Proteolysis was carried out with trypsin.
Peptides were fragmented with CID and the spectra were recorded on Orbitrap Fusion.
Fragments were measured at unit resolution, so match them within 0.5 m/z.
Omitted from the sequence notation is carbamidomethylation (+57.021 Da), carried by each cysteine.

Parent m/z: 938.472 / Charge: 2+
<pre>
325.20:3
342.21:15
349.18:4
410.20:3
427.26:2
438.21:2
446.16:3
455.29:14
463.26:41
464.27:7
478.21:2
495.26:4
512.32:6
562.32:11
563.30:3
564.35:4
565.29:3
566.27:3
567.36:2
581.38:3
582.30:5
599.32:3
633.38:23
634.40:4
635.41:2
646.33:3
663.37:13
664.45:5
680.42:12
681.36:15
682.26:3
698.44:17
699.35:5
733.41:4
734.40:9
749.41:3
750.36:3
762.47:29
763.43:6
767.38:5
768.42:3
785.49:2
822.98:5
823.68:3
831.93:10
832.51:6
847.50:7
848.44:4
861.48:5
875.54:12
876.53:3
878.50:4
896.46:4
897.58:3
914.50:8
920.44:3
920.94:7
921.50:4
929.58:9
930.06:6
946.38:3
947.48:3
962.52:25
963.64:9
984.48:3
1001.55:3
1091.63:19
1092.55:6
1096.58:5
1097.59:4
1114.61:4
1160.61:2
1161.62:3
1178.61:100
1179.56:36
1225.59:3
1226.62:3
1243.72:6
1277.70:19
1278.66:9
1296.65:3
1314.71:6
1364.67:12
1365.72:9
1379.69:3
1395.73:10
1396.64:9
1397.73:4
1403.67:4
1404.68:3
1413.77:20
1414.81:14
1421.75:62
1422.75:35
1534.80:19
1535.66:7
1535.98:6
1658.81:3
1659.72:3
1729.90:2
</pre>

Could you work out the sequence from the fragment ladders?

Charge 2+ and m/z 938.472 put the neutral mass of the precursor at 1874.929 Da.

y series read C-terminus first; origin at water plus a proton (19.018):
y 349.18: +330.16 = a gap (residues unknown)
y 463.26: +114.08 = N
y 562.32: +99.06 = V
y 633.38: +71.06 = A
y 762.47: +129.09 = E
y 875.54: +113.07 = L/I
y 962.52: +86.98 = S
y 1091.63: +129.11 = E
y 1178.61: +86.98 = S
y 1277.70: +99.09 = V
y 1364.67: +86.97 = S
y 1421.75: +57.08 = G
y 1534.80: +113.05 = L/I
Going from the last y ion to the whole peptide (MH+): 341.14 = a gap (residues unknown)

b ions in order from the N-terminus, measured from a proton (1.007):
b 342.21: +341.20 = a gap (residues unknown)
b 455.29: +113.08 = L/I
b 512.32: +57.03 = G
b 599.32: +87.00 = S
b 698.44: +99.12 = V
b 785.49: +87.05 = S
b 914.50: +129.01 = E
b 1001.55: +87.05 = S
b 1114.61: +113.06 = L/I
b 1243.72: +129.11 = E
b 1314.71: +70.99 = A
b 1413.77: +99.06 = V
b 1658.81: +245.04 = a gap that fits M + N (order open)
b 1729.90: +71.09 = A
From the end of the b ladder to the whole peptide (MH+, less water): 128.03 = K/Q

From b 1658.81, y 349.18 and the neutral mass: 131.05 = M

So far the sequence reads [341.20]LGSVSESLEAVNMA(K/Q), with masses in place of the unread parts. Read L as L or I.

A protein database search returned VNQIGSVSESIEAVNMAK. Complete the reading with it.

- VNQ: calculated 341.170, observed 341.20
The whole peptide comes to 1874.941 Da, against 1874.929 measured.

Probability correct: 99%
Annotation: {"b3-17": 325.20, "b3": 342.21, "y3": 349.18, "a4": 427.26, "b4-17": 438.21, "y4-17": 446.16, "b4": 455.29, "y4": 463.26, "y4 isotope": 464.27, "b5-17": 495.26, "b5": 512.32, "y5": 562.32, "y5 isotope": 563.30, "b6-18": 581.38, "b6-17": 582.30, "b6": 599.32, "y6": 633.38, "y6 isotope": 634.40, "b7-18": 680.42, "b7-17": 681.36, "b7-17 isotope": 682.26, "b7": 698.44, "b7 isotope": 699.35, "y7": 762.47, "y7 isotope": 763.43, "b8-18": 767.38, "b8": 785.49, "y16^2+": 831.93, "y8": 875.54, "y8 isotope": 876.53, "b9-18": 896.46, "b9": 914.50, "precursor-18^2+": 929.58, "y9": 962.52, "y9 isotope": 963.64, "b10-17": 984.48, "b10": 1001.55, "y10": 1091.63, "y10 isotope": 1092.55, "b11-18": 1096.58, "b11": 1114.61, "y11-18": 1160.61, "y11-17": 1161.62, "y11": 1178.61, "y11 isotope": 1179.56, "b12-18": 1225.59, "b12": 1243.72, "y12": 1277.70, "y12 isotope": 1278.66, "b13-18": 1296.65, "b13": 1314.71, "y13": 1364.67, "y13 isotope": 1365.72, "b14-18": 1395.73, "b14-18 isotope": 1396.64, "y14-18": 1403.67, "b14": 1413.77, "b14 isotope": 1414.81, "y14": 1421.75, "y14 isotope": 1422.75, "y15": 1534.80, "y15 isotope": 1535.66, "b16": 1658.81, "b16 isotope": 1659.72, "b17": 1729.90}